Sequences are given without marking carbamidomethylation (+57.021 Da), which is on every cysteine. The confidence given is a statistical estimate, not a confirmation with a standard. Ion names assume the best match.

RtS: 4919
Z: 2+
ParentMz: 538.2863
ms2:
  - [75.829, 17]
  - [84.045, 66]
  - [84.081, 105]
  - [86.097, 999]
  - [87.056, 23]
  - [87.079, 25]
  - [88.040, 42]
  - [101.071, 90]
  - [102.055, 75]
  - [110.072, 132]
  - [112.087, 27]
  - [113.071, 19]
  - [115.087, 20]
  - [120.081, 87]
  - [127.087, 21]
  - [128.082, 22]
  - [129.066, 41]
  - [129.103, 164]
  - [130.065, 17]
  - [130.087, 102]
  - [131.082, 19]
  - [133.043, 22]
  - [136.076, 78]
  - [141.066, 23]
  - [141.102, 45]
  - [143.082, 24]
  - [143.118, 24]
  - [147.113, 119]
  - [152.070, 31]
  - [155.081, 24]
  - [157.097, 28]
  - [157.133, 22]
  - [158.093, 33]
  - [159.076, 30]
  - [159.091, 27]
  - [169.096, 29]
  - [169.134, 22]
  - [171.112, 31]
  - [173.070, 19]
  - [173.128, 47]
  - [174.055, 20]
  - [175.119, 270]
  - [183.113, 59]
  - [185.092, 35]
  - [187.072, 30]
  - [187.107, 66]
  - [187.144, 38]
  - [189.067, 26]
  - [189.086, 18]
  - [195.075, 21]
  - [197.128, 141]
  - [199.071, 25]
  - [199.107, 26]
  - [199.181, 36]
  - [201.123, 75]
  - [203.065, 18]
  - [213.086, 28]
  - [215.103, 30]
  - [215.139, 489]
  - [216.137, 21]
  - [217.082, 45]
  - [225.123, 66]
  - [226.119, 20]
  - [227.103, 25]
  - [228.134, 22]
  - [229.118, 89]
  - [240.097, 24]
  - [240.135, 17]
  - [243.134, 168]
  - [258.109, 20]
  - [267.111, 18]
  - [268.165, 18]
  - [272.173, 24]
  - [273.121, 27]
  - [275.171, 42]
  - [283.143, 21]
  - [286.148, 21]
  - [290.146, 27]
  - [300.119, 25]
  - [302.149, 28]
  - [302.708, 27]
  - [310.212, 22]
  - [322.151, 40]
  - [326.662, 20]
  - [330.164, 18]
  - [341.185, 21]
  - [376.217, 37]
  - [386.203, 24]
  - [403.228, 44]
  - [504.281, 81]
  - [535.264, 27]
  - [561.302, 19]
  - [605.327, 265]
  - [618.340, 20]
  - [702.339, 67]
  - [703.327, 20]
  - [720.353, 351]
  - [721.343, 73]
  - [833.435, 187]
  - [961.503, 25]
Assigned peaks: 84.045 (imm(E-H2O)); 86.097 (imm(L/I)); 88.040 (imm(D)); 102.055 (a(1)); 112.087 (imm(R-NH3)); 158.093 (y(1)-NH3); 175.119 (y(1)); 189.086 (DT-CO internal); 199.071 (DT-H2O internal); 201.123 (ID-CO internal); 215.139 (a(2)); 217.082 (DT internal); 225.123 (b(2)-H2O); 229.118 (ID internal); 243.134 (b(2)); 273.121 (y(2)-NH3); 290.146 (y(2)); 330.164 (IDT internal); 386.203 (y(3)-NH3); 403.228 (y(3)); 504.281 (y(4)); 605.327 (y(5)); 702.339 (y(6)-H2O); 703.327 (y(6)-NH3); 720.353 (y(6)); 833.435 (y(7))
Proposed peptide: ELIDTTLDR
ID confidence: toss-up
Competing matches: EIIDTTLDR, long shot
Neutral mass: 1074.558 Da

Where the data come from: Species listed for the study: Caenorhabditis elegans and Homo sapiens. The protease here was trypsin. Acquisition details: instrument Q Exactive HF, fragmentation HCD.